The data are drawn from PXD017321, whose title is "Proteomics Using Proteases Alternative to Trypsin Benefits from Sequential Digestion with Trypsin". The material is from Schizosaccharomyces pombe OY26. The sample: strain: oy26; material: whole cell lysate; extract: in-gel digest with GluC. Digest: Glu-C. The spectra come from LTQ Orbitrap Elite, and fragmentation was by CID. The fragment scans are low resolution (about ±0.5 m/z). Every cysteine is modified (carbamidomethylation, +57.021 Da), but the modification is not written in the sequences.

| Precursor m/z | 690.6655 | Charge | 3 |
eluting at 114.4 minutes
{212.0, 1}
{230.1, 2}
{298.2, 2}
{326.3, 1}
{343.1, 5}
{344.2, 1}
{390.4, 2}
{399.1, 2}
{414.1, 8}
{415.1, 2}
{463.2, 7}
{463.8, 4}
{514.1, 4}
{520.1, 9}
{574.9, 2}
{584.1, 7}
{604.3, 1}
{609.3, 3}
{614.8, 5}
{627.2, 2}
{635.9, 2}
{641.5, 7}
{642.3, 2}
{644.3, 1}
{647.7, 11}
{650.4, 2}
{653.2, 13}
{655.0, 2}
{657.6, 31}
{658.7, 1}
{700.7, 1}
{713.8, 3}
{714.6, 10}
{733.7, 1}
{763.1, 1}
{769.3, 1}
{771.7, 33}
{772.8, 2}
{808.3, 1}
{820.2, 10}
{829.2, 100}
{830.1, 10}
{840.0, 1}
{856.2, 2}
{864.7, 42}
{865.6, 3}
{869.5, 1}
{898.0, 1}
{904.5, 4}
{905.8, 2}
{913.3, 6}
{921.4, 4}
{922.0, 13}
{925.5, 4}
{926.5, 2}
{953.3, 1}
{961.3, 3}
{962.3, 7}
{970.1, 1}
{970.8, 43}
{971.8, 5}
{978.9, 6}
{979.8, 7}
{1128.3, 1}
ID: [Acetyl]-ADNADDLFQIPKNFYKE (prob. 99%)
Molecular formula: C94H136N22O31 | Error: +0.2 ppm | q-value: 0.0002 | Protein: Probable protein transport protein Sec61 subunit gamma (sss1, Q09827) | Residues: 2-18 | Precursor neutral mass: 2068.975 Da
What each peak is: 343.1 is b3; 414.1 is b4; 415.1 is b4 13C; 463.2 is y7^2; 520.1 is y8^2; 584.1 is y9^2; 614.8 is y15^3; 627.2 is b6-17; 653.2 is y16^3; 657.6 is y10^2; 713.8 is y11^2; 771.7 is y12^2; 820.2 is y13-18^2; 829.2 is y13^2; 864.7 is y14^2; 921.4 is y15^2; 925.5 is y7; 926.5 is y7 13C; 962.3 is b16^2; 978.9 is y16^2